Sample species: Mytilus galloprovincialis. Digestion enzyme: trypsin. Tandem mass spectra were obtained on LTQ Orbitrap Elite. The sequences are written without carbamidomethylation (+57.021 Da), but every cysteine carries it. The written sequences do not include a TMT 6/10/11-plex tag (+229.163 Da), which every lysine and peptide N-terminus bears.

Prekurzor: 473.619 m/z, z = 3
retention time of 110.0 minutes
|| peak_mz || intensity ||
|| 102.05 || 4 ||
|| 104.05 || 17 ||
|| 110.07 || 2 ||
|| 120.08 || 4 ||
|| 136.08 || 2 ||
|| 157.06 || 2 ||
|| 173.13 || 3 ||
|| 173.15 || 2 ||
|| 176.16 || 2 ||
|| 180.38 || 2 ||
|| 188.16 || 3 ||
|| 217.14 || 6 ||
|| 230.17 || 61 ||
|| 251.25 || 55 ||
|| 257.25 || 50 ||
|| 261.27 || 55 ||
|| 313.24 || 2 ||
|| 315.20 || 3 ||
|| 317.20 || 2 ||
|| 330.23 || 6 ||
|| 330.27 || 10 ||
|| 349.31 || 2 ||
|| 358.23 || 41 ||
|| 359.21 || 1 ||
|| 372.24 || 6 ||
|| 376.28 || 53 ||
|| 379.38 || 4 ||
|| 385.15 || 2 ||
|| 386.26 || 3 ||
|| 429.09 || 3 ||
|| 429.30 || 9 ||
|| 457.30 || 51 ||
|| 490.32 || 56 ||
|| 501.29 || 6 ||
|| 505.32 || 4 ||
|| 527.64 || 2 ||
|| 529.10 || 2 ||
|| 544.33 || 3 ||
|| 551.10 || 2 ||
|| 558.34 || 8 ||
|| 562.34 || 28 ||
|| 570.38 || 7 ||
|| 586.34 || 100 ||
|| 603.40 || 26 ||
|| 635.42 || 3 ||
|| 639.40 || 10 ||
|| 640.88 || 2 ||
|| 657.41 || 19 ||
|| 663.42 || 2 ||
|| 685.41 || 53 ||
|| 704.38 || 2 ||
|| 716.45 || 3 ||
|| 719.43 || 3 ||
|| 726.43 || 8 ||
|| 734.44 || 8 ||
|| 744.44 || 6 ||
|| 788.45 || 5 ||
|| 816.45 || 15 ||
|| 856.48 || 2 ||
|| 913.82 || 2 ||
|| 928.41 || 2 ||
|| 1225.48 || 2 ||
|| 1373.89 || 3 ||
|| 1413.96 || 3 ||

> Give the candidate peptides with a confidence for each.
QVEVMINK
Confidence: confident, 99%

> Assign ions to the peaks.
y1+ 376.28; y2+ 490.32; y3+ 603.40; y4+ 734.44; b1+ 358.23; b2+ 457.30; b3+ 586.34; b4+ 685.41; b5+ 816.45; y4-NH3++ 359.21; a1+ 330.23; a2+ 429.30; a3+ 558.34; a4+ 657.41; a5+ 788.45; immonium E 102.05; immonium M 104.05; intact tag 230.17

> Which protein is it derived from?
aspartate transaminase (MGAL_10B042773, A0A8B6GLQ5), residues 363 to 370.